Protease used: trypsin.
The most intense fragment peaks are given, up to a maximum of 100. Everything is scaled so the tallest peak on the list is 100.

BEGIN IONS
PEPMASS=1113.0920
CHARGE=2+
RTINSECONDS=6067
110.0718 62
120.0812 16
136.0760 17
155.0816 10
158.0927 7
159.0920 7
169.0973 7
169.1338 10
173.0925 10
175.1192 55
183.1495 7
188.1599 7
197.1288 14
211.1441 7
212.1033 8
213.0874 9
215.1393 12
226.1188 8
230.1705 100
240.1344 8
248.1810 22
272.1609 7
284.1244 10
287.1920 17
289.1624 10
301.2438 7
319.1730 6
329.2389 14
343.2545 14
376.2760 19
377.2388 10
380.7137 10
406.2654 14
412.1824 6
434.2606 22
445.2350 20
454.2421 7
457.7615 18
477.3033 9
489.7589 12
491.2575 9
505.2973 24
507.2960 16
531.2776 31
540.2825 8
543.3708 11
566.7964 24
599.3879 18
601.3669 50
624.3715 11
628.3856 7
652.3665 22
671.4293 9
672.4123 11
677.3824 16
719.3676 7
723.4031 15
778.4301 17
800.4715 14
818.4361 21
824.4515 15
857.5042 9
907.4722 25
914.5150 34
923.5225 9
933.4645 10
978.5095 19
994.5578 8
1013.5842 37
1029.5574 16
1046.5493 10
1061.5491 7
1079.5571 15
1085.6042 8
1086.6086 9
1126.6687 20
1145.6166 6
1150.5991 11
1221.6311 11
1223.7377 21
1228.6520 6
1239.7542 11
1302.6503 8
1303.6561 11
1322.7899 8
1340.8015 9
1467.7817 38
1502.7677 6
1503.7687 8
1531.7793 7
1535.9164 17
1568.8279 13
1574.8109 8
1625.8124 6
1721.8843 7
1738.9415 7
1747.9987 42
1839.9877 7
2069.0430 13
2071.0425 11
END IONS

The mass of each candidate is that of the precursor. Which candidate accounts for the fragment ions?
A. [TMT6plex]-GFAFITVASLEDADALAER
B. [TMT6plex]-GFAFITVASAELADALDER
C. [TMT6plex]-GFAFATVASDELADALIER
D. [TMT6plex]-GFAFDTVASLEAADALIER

[TMT6plex]-GFAFATVASDELADALIER, labeled C. Count of matched b and y ions: 5 for A, 5 for B, 13 for C and 6 for D.

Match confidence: near certain, 99%
Labelled peaks:
y_1	175.1192
y_5	601.3669
y_9	1029.5574
y_12	1302.6503
y_14	1502.7677
b_1	287.1920
b_2	434.2606
b_3	505.2973
b_4	652.3665
b_5	723.4031
b_6	824.4515
b_7	923.5225
b_8	994.5578
y_1-NH3	158.0927
a_2	406.2654
a_3	477.3033
a_4	624.3715
internal ATV	272.1609
F immonium	120.0812
cleaved tag	230.1705
y_12 isotope	1303.6561
y_14 isotope	1503.7687
Likely also present: [TMT6plex]-VYGGATEATAATLTGITPAAM[Oxidation]VLDVVEATGSR, 3+, precursor 1113.59. Ions: y_3 319.1730, y_5 491.2575, b_5 677.3824, y_7 719.3676, b_6 778.4301, y_8 818.4361, b_7 907.4722, y_9 933.4645, b_8 978.5095, y_10 1046.5493, b_9 1079.5571, y_11 1145.6166, b_10 1150.5991, b_11 1221.6311, y_15 1531.7793